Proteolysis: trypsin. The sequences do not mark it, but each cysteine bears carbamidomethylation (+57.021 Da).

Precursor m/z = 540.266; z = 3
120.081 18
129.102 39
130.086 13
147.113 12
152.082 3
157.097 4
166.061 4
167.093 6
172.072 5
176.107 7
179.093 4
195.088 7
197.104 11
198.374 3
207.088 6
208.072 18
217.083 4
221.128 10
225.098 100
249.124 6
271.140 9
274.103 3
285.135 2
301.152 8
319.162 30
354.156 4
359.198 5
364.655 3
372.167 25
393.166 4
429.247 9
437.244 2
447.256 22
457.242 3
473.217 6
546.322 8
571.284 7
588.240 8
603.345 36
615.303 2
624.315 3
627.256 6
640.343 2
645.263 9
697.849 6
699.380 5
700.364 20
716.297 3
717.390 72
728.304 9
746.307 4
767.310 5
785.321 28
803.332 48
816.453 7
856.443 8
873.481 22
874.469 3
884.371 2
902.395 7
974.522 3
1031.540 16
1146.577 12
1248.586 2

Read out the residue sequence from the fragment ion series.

Precursor record: m/z 540.266 | charge 3+ | neutral mass 1617.776 Da.

y series, reading in from the C-terminus, initial value water plus a proton (19.018):
y1 147.113: +128.095 = K
y3 319.162: +172.049 = a gap that may be D + G (this step gives no order)
y4 447.256: +128.094 = K
y5 546.322: +99.066 = V
y6 603.345: +57.023 = G
y7 717.390: +114.045 = N
y8 816.453: +99.063 = V
y9 873.481: +57.028 = G
y10 974.522: +101.041 = T
y11 1031.540: +57.018 = G
y12 1146.577: +115.037 = a gap consistent with D
Delta (MH+ - last y): 472.21 = unidentified residues

b series, N-terminal end first, starting from the mass of a proton (1.007):
b2 225.098: +224.091 = a gap that may be H + S (this step gives no order)
b3 372.167: +147.069 = F
b4 473.217: +101.050 = T
b5 588.240: +115.023 = a gap consistent with D
b6 645.263: +57.023 = G
b7 746.307: +101.044 = T
b8 803.332: +57.025 = G
b9 902.395: +99.063 = V

The steps fix [224.091]FT[115.023]GTGVNGVK[172.049]K, where a mass stands for residues that they leave open.

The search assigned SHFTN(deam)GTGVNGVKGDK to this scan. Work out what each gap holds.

224.091: SH, 224.091 by calculation
115.023: N(deam), 115.027 by calculation
172.049: GD, 172.048 by calculation
Peptide mass: 1617.775 Da (calculated).

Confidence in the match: confident, 99%
Identified fragments:
mz,ion
120.081,Imm-F
129.102,y1-H2O
130.086,y1-NH3
147.113,y1
157.097,internal-GV
172.072,internal-NG
197.104,a2
207.088,b2-H2O
217.083,internal-TN(deam)
221.128,internal-FT-CO
225.098,b2
249.124,internal-FT
271.140,internal-GVN
274.103,internal-TN(deam)G
285.135,internal-HF
301.152,y3-H2O
319.162,y3
354.156,b3-H2O
359.198,y7(2+)
364.655,b7-H2O(2+)
372.167,b3
393.166,b8-H2O(2+)
429.247,y4-H2O
437.244,y9(2+)
447.256,y4
473.217,b4
546.322,y5
588.240,b5
603.345,y6
615.303,y13-H2O(2+)
624.315,y13(2+)
627.256,b6-H2O
645.263,b6
697.849,y14(2+)
699.380,y7-H2O
700.364,y7-NH3
717.390,y7
728.304,b7-H2O
746.307,b7
785.321,b8-H2O
803.332,b8
816.453,y8
856.443,y9-NH3
873.481,y9
902.395,b9
974.522,y10
1031.540,y11
1146.577,y12